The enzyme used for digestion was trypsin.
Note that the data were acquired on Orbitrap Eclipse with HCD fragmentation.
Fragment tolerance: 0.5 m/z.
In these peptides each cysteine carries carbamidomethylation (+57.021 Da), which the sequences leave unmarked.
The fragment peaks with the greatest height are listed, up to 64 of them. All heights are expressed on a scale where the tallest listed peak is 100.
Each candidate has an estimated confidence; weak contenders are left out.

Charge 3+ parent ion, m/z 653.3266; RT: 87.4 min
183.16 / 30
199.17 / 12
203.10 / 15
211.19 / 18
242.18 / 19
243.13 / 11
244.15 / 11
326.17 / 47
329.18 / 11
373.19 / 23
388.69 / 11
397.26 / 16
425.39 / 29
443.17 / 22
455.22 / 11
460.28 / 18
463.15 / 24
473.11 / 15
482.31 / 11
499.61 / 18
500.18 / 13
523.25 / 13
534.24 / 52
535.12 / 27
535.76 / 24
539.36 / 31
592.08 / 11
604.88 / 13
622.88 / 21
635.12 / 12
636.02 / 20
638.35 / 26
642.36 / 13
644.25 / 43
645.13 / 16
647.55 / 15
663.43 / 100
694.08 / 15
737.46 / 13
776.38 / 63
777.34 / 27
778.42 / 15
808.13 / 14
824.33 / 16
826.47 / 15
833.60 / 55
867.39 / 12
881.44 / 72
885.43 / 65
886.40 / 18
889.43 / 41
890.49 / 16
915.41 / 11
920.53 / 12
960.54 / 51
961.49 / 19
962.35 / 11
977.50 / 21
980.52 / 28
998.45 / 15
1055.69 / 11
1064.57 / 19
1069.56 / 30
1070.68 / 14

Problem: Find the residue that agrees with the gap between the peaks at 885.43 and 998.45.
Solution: Gap: 113.02 | Match: leucine or isoleucine (L/I) | Residue mass: 113.08

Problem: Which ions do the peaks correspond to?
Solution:
m/z 463.15: y(3) +QCR
m/z 534.24: y(4) +A
m/z 663.43: y(5) +E
m/z 776.38: y(6) +L
m/z 388.69: y(6)(2+)
m/z 889.43: y(7) +L
m/z 960.54: y(8) +A
m/z 642.36: b(6)
m/z 885.43: b(8) +NE
m/z 443.17: b(8)(2+)
m/z 998.45: b(9) +I
m/z 1069.56: b(10) +A
m/z 535.76: b(10)(2+)
m/z 592.08: b(11)(2+) +L
m/z 523.25: b(5)-H2O
m/z 867.39: b(8)-H2O
m/z 980.52: b(9)-H2O
m/z 647.55: p-H2O(3+)
m/z 777.34: y(6) 13C
m/z 886.40: b(8) 13C
m/z 890.49: y(7) 13C
m/z 961.49: y(8) 13C
m/z 1070.68: b(10) 13C

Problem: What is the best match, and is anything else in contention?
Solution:
  NPESITNEIALLEAQCR, almost certain

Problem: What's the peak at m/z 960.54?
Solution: You are looking at y(8) at m/z 960.54, which corresponds to the last 8 residues (ALLEAQCR), charge 1+.

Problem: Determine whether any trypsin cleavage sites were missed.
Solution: No, none.